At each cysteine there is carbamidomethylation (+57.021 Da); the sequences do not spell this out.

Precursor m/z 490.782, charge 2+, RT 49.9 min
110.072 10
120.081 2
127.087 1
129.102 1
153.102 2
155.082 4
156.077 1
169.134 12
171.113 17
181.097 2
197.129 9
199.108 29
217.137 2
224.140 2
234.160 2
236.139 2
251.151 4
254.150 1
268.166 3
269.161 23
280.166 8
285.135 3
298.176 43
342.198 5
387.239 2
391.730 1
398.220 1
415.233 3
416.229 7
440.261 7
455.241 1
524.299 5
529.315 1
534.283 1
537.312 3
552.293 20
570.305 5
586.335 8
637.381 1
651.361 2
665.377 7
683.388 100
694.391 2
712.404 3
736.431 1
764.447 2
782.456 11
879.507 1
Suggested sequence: TPVPGLFHL (prob. 99%)
Modified residues: none
Elemental formula: C48H73N11O11
Calculated mass: 979.5491 Da
Backbone bonds with an ion: 7 of 8
Protein: Chondroitin sulfate N-acetylgalactosaminyltransferase 2 (CSGALNACT2, Q8N6G5)
Residues: 476-484
Taxon: Homo sapiens
Observed mass: 979.549 Da
Order not fixed by the main ion series: H8-L9
Fragment ions: 683.388 y6; 298.176 b3; 199.108 b2; 269.161 y2; 552.293 internal-PGLFH; 171.113 a2; 169.134 internal-PV-28; 782.456 y7; 110.072 immonium H; 197.129 internal-PV; 586.335 y5; 280.166 b3-18; 440.261 y8^2; 416.229 y3; 342.198 y6^2; 155.082 internal-PG; 251.151 y2-18; 415.233 internal-PGLF; 285.135 internal-FH; 712.404 b7; 268.166 internal-PGL; 694.391 b7-18; 120.081 immonium F; 181.097 b2-18; 254.150 internal-VPG; 127.087 internal-PG-28; 398.220 y3-18; 529.315 y4; 391.730 y7^2; 455.241 internal-GLFH; 879.507 y8

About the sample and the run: Taxonomy: Homo sapiens. The technique used to fragment the peptides was HCD.